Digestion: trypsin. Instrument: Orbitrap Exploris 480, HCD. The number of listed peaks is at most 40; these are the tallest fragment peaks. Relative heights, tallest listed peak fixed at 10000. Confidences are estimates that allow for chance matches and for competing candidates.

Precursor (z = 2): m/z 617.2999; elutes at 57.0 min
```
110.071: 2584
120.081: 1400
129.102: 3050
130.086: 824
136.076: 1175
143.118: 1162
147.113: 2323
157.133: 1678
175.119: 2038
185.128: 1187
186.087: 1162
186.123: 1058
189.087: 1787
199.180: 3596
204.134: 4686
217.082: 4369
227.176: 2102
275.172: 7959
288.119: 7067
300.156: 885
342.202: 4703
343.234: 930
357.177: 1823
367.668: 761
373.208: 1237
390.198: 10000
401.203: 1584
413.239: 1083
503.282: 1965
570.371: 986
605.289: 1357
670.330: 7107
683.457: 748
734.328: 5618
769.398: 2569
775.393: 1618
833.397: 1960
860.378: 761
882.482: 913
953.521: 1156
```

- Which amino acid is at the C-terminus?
  R (arginine).

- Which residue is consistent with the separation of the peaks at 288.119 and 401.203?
  The interval measures 113.084 and matches leucine or isoleucine (L/I), residue mass 113.084.

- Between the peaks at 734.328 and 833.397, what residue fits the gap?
  A residue mass of 99.068, that of valine (V), matches the observed gap of 99.069.

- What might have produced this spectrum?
  SEAIVPEWM[Oxidation]R
Match confidence: high, 99%
Other contenders: none

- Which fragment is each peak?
  y1: 175.119
a2: 189.087
b2: 217.082
b3: 288.119
y5(2+): 367.668
a4: 373.208
b4: 401.203
internal EAIV: 413.239
y5-CH4SO: 670.330
y5: 734.328
y6-CH4SO: 769.398
y6: 833.397
y7-CH4SO: 882.482
y8-CH4SO: 953.521

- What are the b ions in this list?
  b2, b3 and b4.

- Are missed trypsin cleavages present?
  No missed sites.

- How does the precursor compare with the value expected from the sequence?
  Error -0.6 ppm vs. calculated m/z 617.3003.